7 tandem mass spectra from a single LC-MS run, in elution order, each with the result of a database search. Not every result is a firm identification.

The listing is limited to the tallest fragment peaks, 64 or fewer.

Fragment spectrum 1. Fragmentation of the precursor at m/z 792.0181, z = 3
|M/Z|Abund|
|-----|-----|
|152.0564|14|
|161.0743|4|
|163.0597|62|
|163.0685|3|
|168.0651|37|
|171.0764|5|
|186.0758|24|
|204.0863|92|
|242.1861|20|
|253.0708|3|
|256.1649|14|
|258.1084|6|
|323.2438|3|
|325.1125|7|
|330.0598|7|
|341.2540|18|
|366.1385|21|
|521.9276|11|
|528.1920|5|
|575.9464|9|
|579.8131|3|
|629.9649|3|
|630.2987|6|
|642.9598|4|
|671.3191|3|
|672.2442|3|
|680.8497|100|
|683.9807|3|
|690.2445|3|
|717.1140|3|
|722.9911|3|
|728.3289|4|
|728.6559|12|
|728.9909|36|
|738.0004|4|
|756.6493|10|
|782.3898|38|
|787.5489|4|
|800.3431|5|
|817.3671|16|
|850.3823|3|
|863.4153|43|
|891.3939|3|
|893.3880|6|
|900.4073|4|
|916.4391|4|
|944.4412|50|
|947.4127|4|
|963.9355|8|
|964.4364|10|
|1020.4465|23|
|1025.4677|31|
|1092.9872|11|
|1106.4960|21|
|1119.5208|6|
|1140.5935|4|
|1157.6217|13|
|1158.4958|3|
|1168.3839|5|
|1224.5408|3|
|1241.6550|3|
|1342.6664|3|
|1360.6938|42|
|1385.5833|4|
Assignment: LKVPESENN[Glycan:HexNAc2Hex5]K
Certainty: 90%
Other candidates: none
Elemental formula: C95H160N16O53
Mass error: +0.3 ppm
Peaks accounted for: y7 = 817.3671 | y8 = 916.4391 | b2 = 242.1861 | b3 = 341.2540 | y7-NH3 = 800.3431 | b3-H2O = 323.2438 | oxonium HexNAc-2H2O = 168.0651 | oxonium HexNAc-H2O = 186.0758 | oxonium HexNAc = 204.0863 | oxonium HexHexNAc = 366.1385 | Y2+++ = 521.9276 | oxonium Hex2HexNAc = 528.1920 | Y3+++ = 575.9464 | Y4+++ = 629.9649 | Y1++ = 680.8497 | Y5+++ = 683.9807 | Y2++ = 782.3898 | Y3++ = 863.4153 | Y4++ = 944.4412 | Y5++ = 1025.4677 | Y0 = 1157.6217 | Y1 = 1360.6938 | Y4+++ isotope = 630.2987

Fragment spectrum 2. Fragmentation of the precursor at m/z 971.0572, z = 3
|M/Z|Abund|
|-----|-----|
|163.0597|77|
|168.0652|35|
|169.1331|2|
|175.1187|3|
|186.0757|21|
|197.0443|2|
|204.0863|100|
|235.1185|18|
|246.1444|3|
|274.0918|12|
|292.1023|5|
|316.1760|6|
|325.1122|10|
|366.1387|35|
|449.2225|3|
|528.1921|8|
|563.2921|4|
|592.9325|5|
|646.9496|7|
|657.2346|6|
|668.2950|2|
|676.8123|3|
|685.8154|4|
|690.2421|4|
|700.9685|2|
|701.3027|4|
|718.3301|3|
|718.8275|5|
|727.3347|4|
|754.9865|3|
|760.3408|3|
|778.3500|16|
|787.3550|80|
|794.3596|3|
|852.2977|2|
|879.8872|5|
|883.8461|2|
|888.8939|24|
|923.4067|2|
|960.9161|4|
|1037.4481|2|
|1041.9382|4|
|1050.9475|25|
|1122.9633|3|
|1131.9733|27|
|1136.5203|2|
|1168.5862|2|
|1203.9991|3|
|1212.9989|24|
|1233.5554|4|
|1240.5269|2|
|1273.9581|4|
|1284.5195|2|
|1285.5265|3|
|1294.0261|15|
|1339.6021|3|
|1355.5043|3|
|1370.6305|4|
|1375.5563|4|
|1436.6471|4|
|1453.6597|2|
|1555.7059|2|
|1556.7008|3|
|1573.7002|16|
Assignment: HPVNEC[Carbamidomethyl]APYQR plus an N-glycan near 1541 Da; its composition is open
Certainty: 90%
Other candidates: none
Peaks accounted for: y1 = 175.1187 | y4 = 563.2921 | y6 = 794.3596 | y7 = 923.4067 | y8 = 1037.4481 | y9 = 1136.5203 | y10 = 1233.5554 | b2 = 235.1185 | b3-H2O = 316.1760 | oxonium HexNAc-2H2O = 168.0652 | oxonium HexNAc-H2O = 186.0757 | oxonium HexNAc = 204.0863 | oxonium HexHexNAc = 366.1387 | oxonium Hex2HexNAc = 528.1921 | Y2+++ = 592.9325 | Y3+++ = 646.9496 | Y0++ = 685.8154 | Y4+++ = 700.9685 | Y5+++ = 754.9865 | Y1++ = 787.3550 | Y2++ = 888.8939 | Y4++ = 1050.9475 | Y5++ = 1131.9733 | Y0 = 1370.6305 | Y1 = 1573.7002 | Y4+++ isotope = 701.3027

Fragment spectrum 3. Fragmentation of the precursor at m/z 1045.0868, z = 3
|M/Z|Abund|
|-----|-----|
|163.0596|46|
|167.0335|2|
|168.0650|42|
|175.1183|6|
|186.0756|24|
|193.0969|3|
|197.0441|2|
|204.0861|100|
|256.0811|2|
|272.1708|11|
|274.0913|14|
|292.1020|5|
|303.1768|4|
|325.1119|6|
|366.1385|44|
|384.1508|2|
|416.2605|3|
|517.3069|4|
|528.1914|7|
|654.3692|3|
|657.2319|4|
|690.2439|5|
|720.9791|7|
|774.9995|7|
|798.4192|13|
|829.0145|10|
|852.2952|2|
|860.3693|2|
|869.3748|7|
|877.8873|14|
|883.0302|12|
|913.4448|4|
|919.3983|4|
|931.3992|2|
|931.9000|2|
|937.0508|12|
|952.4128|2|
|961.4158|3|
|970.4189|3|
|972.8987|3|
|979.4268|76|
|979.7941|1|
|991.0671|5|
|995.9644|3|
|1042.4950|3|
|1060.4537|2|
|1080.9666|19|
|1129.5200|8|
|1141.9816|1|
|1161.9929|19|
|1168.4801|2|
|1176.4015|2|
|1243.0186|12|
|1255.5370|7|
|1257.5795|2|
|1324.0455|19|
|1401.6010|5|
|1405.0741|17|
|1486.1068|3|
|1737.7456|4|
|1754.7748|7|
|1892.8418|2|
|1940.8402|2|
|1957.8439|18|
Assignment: GYYNQSEDGSHTLQR plus an N-glycan near 1378 Da; its composition is open
Certainty: 90%
Other candidates: none
Peaks accounted for: y1 = 175.1183 | y2 = 303.1768 | y3 = 416.2605 | y4 = 517.3069 | y5 = 654.3692 | y7 = 798.4192 | y8 = 913.4448 | y9 = 1042.4950 | y10 = 1129.5200 | y11 = 1257.5795 | b3 = 384.1508 | a2 = 193.0969 | oxonium HexNAc-2H2O = 168.0650 | oxonium HexNAc-H2O = 186.0756 | oxonium HexNAc = 204.0861 | oxonium HexHexNAc = 366.1385 | oxonium Hex2HexNAc = 528.1914 | Y2+++ = 720.9791 | Y3+++ = 774.9995 | Y4+++ = 829.0145 | Y0++ = 877.8873 | Y5+++ = 883.0302 | Y1++ = 979.4268 | Y2++ = 1080.9666 | Y3++ = 1161.9929 | Y4++ = 1243.0186 | Y5++ = 1324.0455 | Y0 = 1754.7748 | Y1 = 1957.8439

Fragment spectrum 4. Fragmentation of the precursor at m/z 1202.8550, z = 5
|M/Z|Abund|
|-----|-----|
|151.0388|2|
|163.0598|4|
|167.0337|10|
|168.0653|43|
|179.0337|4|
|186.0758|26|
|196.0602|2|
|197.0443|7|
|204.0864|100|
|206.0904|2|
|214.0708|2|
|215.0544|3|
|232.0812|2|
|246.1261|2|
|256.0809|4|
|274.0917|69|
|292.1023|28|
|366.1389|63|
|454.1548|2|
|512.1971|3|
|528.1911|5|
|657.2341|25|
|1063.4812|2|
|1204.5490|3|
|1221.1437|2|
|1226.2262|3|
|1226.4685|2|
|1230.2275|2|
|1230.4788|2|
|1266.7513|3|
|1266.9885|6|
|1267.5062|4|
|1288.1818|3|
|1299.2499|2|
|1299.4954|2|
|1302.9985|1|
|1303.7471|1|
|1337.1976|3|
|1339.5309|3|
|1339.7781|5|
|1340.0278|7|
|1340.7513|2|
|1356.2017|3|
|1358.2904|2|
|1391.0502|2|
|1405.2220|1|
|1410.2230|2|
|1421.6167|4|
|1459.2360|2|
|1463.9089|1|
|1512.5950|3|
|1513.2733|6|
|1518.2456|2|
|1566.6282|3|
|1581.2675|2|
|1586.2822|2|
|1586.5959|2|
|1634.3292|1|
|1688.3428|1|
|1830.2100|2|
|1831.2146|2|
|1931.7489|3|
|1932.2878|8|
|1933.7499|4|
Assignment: not identified

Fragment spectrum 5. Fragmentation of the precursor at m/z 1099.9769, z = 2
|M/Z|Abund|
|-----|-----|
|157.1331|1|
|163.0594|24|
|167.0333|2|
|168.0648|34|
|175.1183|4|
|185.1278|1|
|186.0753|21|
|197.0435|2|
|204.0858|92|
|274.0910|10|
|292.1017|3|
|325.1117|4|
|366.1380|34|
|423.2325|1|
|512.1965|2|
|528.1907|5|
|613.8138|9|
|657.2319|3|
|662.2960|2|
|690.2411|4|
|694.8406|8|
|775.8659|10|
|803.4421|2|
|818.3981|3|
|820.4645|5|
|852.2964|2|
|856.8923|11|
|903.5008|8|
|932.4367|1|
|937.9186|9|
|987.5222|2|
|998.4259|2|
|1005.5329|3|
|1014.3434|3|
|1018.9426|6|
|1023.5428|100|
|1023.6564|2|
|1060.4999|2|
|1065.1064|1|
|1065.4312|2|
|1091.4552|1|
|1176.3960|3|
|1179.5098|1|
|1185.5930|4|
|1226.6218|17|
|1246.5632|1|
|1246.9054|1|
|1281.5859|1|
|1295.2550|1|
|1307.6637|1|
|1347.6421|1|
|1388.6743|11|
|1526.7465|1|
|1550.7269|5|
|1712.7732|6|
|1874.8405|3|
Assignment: ALVNFTR with an N-glycan of about 1378 Da, composition not settled
Certainty: 90%
Other candidates: none
Peaks accounted for: y1 = 175.1183 | y3 = 423.2325 | b2 = 185.1278 | a2 = 157.1331 | oxonium HexNAc-2H2O = 168.0648 | oxonium HexNAc-H2O = 186.0753 | oxonium HexNAc = 204.0858 | oxonium HexHexNAc = 366.1380 | oxonium Hex2HexNAc = 528.1907 | Y2++ = 613.8138 | Y3++ = 694.8406 | Y4++ = 775.8659 | Y0 = 820.4645 | Y5++ = 856.8923 | Y1 = 1023.5428 | Y2 = 1226.6218 | Y3 = 1388.6743 | Y4 = 1550.7269 | Y5 = 1712.7732

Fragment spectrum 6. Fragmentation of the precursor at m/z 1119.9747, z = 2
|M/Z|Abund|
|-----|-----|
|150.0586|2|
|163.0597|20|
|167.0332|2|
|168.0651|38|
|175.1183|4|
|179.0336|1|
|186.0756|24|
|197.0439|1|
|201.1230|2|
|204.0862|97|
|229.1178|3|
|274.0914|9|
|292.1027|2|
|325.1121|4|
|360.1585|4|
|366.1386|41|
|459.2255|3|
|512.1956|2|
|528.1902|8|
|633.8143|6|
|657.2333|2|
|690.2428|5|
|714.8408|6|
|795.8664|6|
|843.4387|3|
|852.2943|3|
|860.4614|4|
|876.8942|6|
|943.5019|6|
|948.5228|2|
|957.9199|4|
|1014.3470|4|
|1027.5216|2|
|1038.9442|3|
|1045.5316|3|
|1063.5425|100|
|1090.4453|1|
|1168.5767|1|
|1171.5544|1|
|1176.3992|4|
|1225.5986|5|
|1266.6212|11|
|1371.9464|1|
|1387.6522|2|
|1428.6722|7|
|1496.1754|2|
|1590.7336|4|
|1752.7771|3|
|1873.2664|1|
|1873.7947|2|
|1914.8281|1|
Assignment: DLMVINR with an N-glycan of about 1378 Da, composition not settled
Certainty: 90%
Other candidates: none
Peaks accounted for: y1 = 175.1183 | b2 = 229.1178 | b3 = 360.1585 | b4 = 459.2255 | a2 = 201.1230 | oxonium HexNAc-2H2O = 168.0651 | oxonium HexNAc-H2O = 186.0756 | oxonium HexNAc = 204.0862 | oxonium HexHexNAc = 366.1386 | oxonium Hex2HexNAc = 528.1902 | Y2++ = 633.8143 | Y3++ = 714.8408 | Y4++ = 795.8664 | Y0 = 860.4614 | Y5++ = 876.8942 | Y1 = 1063.5425 | Y2 = 1266.6212 | Y3 = 1428.6722 | Y4 = 1590.7336 | Y5 = 1752.7771

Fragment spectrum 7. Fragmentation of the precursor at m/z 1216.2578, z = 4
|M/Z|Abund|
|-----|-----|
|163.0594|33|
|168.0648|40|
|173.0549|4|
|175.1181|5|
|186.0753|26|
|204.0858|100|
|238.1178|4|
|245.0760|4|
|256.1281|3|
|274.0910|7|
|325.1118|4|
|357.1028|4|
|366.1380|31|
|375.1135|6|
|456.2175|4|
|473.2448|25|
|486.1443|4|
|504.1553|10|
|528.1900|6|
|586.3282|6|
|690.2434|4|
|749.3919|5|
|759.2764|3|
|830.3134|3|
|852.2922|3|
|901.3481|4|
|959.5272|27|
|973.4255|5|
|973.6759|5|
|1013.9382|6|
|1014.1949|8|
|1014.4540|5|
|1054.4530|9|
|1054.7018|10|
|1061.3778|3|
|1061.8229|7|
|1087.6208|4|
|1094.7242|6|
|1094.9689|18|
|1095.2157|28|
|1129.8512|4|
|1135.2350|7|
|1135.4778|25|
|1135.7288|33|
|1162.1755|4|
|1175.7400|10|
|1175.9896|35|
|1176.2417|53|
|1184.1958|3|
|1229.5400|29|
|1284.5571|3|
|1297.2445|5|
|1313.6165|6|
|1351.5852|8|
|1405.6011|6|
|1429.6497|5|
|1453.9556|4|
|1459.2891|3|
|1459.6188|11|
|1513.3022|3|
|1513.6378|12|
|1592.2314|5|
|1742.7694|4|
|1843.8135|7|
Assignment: DGSDEPGTAAC[Carbamidomethyl]PN[Glycan:HexNAc2Hex6]GSFHC[Carbamidomethyl]TNTGYKPLYIPSNR
Certainty: 90%
Other candidates: none
Elemental formula: C199H305N45O92S2
Mass error: +0.2 ppm
Peaks accounted for: y1 = 175.1181 | y4 = 473.2448 | y5 = 586.3282 | y6 = 749.3919 | y8 = 959.5272 | y9 = 1087.6208 | b2 = 173.0549 | b4 = 375.1135 | b5 = 504.1553 | b8 = 759.2764 | b9 = 830.3134 | b10 = 901.3481 | b11 = 1061.3778 | y4-NH3 = 456.2175 | b4-H2O = 357.1028 | b5-H2O = 486.1443 | oxonium HexNAc-2H2O = 168.0648 | oxonium HexNAc-H2O = 186.0753 | oxonium HexNAc = 204.0858 | oxonium HexHexNAc = 366.1380 | oxonium Hex2HexNAc = 528.1900 | Y1+++ = 1229.5400 | Y5+++ = 1459.2891 | Y1++ = 1843.8135 | int PGT-H2O = 238.1178 | int DE = 245.0760 | int PGT = 256.1281 | Y5+++ isotope = 1459.6188

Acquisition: Tissue samples come in paired C and N pieces from nine donors (G2–G10), possibly cancer and adjacent normal tissue. Plasma and RB samples were processed in triplicate with additional pretreatment variants (SMSC, RPR). Protein digestion was performed with trypsin. Fragment ions were generated by HCD.